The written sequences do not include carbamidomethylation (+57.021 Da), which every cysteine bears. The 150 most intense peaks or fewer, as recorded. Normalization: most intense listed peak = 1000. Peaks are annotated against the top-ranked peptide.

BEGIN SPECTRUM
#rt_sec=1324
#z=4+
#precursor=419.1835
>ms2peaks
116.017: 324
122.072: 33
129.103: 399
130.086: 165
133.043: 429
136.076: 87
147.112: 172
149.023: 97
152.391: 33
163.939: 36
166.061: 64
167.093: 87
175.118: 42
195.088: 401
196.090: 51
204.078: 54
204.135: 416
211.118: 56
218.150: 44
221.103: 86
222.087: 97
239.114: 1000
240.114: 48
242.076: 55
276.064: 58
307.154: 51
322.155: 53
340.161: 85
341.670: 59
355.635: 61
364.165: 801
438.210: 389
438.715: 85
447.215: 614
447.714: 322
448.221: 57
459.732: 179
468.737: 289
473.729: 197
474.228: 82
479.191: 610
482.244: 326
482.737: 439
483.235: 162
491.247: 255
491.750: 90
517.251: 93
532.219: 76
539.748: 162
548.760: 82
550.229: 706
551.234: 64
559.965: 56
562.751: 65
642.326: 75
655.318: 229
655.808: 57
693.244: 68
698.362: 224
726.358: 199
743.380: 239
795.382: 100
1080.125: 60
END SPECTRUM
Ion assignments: y1 +K 147.112; y2 +G 204.135; y3 +C 364.165; y4 +D 479.191; y5 +A 550.229; y6^2 +C 355.635; b2 +TH 239.114; b3 +T 340.161; b6^2 +GER 341.670; b8^2 +PN 447.215; b9^2 +A 482.737; b9^3 322.155; b10^2 +C 562.751; y1-H2O 129.103; y1-NH3 130.086; y5-H2O 532.219; b2-H2O 221.103; b8-H2O^2 438.210; b9-H2O^2 473.729; a2 211.118; internal DC 276.064; C(cam) immonium 133.043; b8-H2O^2 M+1 438.715; b8^2 M+1 447.714; b9-H2O^2 M+1 474.228; b9^2 M+1 483.235; y5 M+1 551.234
Plausible peptides:
#1 THTGERPNACADCGK (almost certain)
Theoretical neutral mass: 1672.7046 Da | Intensity explained: 63% | Cleavages seen: 10 of 14 | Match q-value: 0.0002 | Taxon: Homo sapiens | Neutral mass: 1672.705 Da | Order not shown by the fragments: T1-H2, G4-R6, P7-N8

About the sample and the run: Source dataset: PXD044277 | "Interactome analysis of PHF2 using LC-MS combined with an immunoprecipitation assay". The biological source of the sample is Homo sapiens. Conditions of this sample: strain: HepG2; material: cells; genotype: overexpression of Flag/SBP-tagged PHF2; extract: anti-Flag affinity pull-down; treatment: bait: Flag/SBP-PHF2. Enzyme: trypsin. Instrument and fragmentation method: Q Exactive, HCD.